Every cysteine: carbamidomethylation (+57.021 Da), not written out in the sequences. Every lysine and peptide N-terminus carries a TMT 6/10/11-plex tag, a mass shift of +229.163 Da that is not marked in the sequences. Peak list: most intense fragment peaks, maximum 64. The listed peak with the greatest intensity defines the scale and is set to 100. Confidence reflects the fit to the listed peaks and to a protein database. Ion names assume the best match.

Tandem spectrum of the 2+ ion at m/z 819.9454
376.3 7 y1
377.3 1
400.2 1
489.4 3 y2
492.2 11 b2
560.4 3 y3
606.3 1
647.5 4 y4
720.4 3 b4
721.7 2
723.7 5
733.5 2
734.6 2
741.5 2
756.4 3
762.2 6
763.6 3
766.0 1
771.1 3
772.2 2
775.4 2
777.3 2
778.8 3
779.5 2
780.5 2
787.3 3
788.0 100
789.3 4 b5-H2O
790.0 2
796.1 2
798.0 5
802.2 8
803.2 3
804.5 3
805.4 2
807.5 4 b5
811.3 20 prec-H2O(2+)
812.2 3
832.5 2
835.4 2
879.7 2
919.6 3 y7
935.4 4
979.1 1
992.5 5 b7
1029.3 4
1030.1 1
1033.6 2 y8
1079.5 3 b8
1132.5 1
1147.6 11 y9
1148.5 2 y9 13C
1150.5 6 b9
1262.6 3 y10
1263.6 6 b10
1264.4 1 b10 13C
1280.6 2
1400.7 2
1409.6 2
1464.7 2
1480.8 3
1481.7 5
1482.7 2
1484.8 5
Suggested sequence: FDNNSGQSAIK [confident, 99%]
Elemental formula: C65[13C]8H117N17[15N]2O23; Mass error: -1.0 ppm; Backbone bonds with an ion: 9 of 10; Protein match: Nuclear receptor corepressor 1 (NCOR1, O75376); Protein's organism: Homo sapiens; Precursor neutral mass: 1637.876 Da

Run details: Sample species: Homo sapiens. Sample conditions: fraction: 5. Proteins were subjected to digestion with trypsin. MS instrument: Orbitrap Fusion Lumos | fragmentation: CID. Low-resolution MS/MS; allow 0.5 m/z on fragment masses.